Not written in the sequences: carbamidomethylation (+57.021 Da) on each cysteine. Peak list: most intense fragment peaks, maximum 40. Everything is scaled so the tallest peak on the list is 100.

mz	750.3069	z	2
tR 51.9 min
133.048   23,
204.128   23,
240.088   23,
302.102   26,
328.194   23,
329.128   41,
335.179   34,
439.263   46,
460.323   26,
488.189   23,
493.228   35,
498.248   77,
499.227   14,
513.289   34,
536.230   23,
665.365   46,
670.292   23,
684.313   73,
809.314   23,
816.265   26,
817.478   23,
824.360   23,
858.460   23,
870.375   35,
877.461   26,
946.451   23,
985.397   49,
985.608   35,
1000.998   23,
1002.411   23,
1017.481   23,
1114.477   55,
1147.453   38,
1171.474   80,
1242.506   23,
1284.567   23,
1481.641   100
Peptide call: CPAGEDWWYMGK
Certainty: almost certain, 99%
Modified residues: only the fixed ones
Chemical formula: C68H90N16O19S2
Calculated mass: 1498.6010 Da
Error: -1.1 ppm
Explained intensity: 35%
Bond coverage: 7 of 11
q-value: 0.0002
Species: Mus musculus
Observed mass: 1498.599 Da
Residues whose order the peaks leave open: E5-W7, M10-K12
Marked peaks:
329.128	b3
335.179	y3
488.189	internal DWW
498.248	y4
536.230	internal WWY
670.292	y11^2
684.313	y5
1114.477	y8
1171.474	y9
1242.506	y10

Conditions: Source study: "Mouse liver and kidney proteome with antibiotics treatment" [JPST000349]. The sample comes from Mus musculus. Sample conditions: material: kidney. Protease used: trypsin. MS instrument: TripleTOF 5600.